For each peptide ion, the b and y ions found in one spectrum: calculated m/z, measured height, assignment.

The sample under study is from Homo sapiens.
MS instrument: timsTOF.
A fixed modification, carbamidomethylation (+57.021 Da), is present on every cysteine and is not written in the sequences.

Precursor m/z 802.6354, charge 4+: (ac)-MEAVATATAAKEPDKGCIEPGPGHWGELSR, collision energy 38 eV
| 303.101 | 58.3 | (b2)
| 374.138 | 91.7 | (b3)
| 442.722 | 69.0 | (y7^2)
| 473.206 | 32.3 | (b4)
| 519.759 | 41.8 | (y9^2)
| 544.244 | 44.9 | (b5)
| 561.299 | 85.4 | (y5)
| 596.797 | 40.5 | (y11^2)
| 645.291 | 21.5 | (b6)
| 717.860 | 43.0 | (y13^2)
| 747.378 | 94.3 | (y6)
| 826.386 | 53.8 | (y15^2)
| 888.413 | 35.4 | (b9)
| 890.433 | 43.0 | (y16^2)
| 947.947 | 100.0 | (y17^2)
| 959.450 | 69.0 | (b10)
| 996.473 | 35.4 | (y18^2)
| 1060.995 | 33.5 | (y19^2)
| 1095.533 | 34.2 | (y10)
| 1160.561 | 27.9 | (y21^2)
| 1192.586 | 29.7 | (y11)
| 1196.079 | 35.4 | (y22^2)
| 1282.122 | 50.6 | (y24^2)

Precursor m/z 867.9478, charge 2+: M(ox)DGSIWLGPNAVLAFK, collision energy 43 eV
| 365.218 | 82.4 | (y3)
| 407.123 | 82.4 | (b4)
| 478.302 | 70.6 | (y4)
| 520.207 | 100.0 | (b5)
| 577.371 | 72.1 | (y5)
| 648.408 | 52.9 | (y6)
| 706.286 | 91.2 | (b6)
| 762.451 | 38.2 | (y7)
| 819.371 | 26.5 | (b7)
| 859.504 | 47.1 | (y8)
| 876.392 | 85.3 | (b8)
| 916.525 | 89.7 | (y9)
| 1029.609 | 76.5 | (y10)
| 1215.688 | 58.8 | (y11)
| 1328.772 | 64.7 | (y12)
| 1587.853 | 67.6 | (y15)

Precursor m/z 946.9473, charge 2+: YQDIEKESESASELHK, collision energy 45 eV
| 292.129 | 100.0 | (b2)
| 397.256 | 35.0 | (y3)
| 407.156 | 38.7 | (b3)
| 520.240 | 32.1 | (b4)
| 613.330 | 17.5 | (y5)
| 684.367 | 32.1 | (y6)
| 993.452 | 35.0 | (b8)

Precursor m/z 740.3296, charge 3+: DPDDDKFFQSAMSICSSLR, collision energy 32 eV
| 311.652 | 35.0 | (y5^2)
| 375.235 | 31.9 | (y3)
| 411.711 | 35.0 | (y7^2)
| 462.267 | 35.0 | (y4)
| 477.231 | 65.0 | (y8^2)
| 554.733 | 40.0 | (b9^2)
| 558.168 | 100.0 | (b5)
| 598.249 | 44.4 | (b10^2)
| 620.295 | 71.9 | (y11^2)
| 622.298 | 83.7 | (y5)
| 633.767 | 61.9 | (b11^2)
| 735.382 | 34.4 | (y6)
| 742.804 | 24.4 | (b13^2)
| 822.414 | 26.2 | (y7)
| 833.331 | 21.3 | (b7)
| 953.454 | 40.6 | (y8)
| 980.400 | 15.6 | (b8)
| 1003.951 | 40.0 | (y17^2)
| 1024.491 | 28.1 | (y9)
| 1111.523 | 21.9 | (y10)

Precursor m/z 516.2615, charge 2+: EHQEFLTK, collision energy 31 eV
| 248.160 | 43.6 | (y2)
| 267.109 | 84.2 | (b2)
| 361.245 | 59.4 | (y3)
| 395.167 | 84.2 | (b3)
| 508.313 | 100.0 | (y4)
| 524.210 | 77.2 | (b4)
| 637.356 | 27.7 | (y5)
| 671.278 | 87.1 | (b5)
| 765.414 | 58.4 | (y6)
| 885.410 | 34.6 | (b7)

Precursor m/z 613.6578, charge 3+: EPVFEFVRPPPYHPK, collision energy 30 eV
| 381.224 | 47.2 | (y3)
| 544.288 | 45.6 | (y4)
| 545.811 | 51.2 | (y9^2)
| 619.346 | 16.0 | (y10^2)
| 683.867 | 88.0 | (y11^2)
| 757.401 | 100.0 | (y12^2)
| 806.935 | 85.6 | (y13^2)
| 835.446 | 31.2 | (y7)

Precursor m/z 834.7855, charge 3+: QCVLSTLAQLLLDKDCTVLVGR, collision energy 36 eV
| 388.165 | 77.8 | (b3)
| 444.293 | 45.9 | (y4)
| 501.249 | 54.1 | (b4)
| 638.340 | 68.9 | (y11^2)
| 804.440 | 57.8 | (y7)
| 850.972 | 84.4 | (y15^2)
| 907.514 | 51.1 | (y16^2)
| 958.038 | 43.7 | (y17^2)
| 1001.554 | 88.1 | (y18^2)
| 1058.096 | 100.0 | (y19^2)
| 1107.630 | 44.4 | (y20^2)
| 1187.645 | 57.0 | (y21^2)

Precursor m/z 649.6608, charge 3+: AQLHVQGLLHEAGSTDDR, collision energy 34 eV
| 290.146 | 37.0 | (y2)
| 424.243 | 45.7 | (b8^2)
| 450.246 | 68.5 | (b4)
| 494.210 | 62.4 | (y9^2)
| 549.314 | 17.9 | (b5)
| 593.253 | 7.4 | (y5)
| 607.294 | 46.9 | (y11^2)
| 613.836 | 25.9 | (b11^2)
| 635.805 | 55.6 | (y12^2)
| 649.354 | 100.0 | (b12^2)
| 650.274 | 46.9 | (y6)
| 677.373 | 17.9 | (b6)
| 721.311 | 40.1 | (y7)
| 734.394 | 46.9 | (b7)
| 749.368 | 53.7 | (y14^2)
| 817.898 | 22.8 | (y15^2)
| 829.418 | 53.1 | (b16^2)
| 847.478 | 14.8 | (b8)
| 850.354 | 50.6 | (y8)
| 874.440 | 35.8 | (y16^2)
| 960.562 | 15.4 | (b9)
| 1100.497 | 24.7 | (y10)

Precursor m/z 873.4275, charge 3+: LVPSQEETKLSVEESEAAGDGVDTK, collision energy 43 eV
| 519.277 | 29.2 | (y5)
| 634.304 | 46.3 | (y6)
| 691.326 | 51.7 | (y7)
| 703.818 | 44.2 | (y14^2)
| 762.363 | 30.6 | (y8)
| 833.400 | 100.0 | (y9)
| 1047.490 | 25.9 | (y20^2)
| 1111.519 | 67.3 | (y21^2)
| 1203.561 | 68.0 | (y23^2)

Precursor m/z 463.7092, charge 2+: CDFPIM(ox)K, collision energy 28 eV
| 276.065 | 61.2 | (b2)
| 294.148 | 42.9 | (y2)
| 407.232 | 32.9 | (y3)
| 423.133 | 39.4 | (b3)
| 504.285 | 48.2 | (y4)
| 520.186 | 37.1 | (b4)
| 633.270 | 100.0 | (b5)
| 651.353 | 58.3 | (y5)
| 766.380 | 17.7 | (y6)
| 780.305 | 31.2 | (b6)

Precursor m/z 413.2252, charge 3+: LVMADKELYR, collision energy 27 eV
| 338.182 | 71.9 | (y2)
| 354.706 | 49.1 | (y5^2)
| 412.219 | 29.2 | (y6^2)
| 451.266 | 39.2 | (y3)
| 513.258 | 56.7 | (y8^2)
| 580.309 | 100.0 | (y4)
| 708.404 | 29.8 | (y5)
| 823.431 | 34.5 | (y6)
| 894.468 | 14.0 | (y7)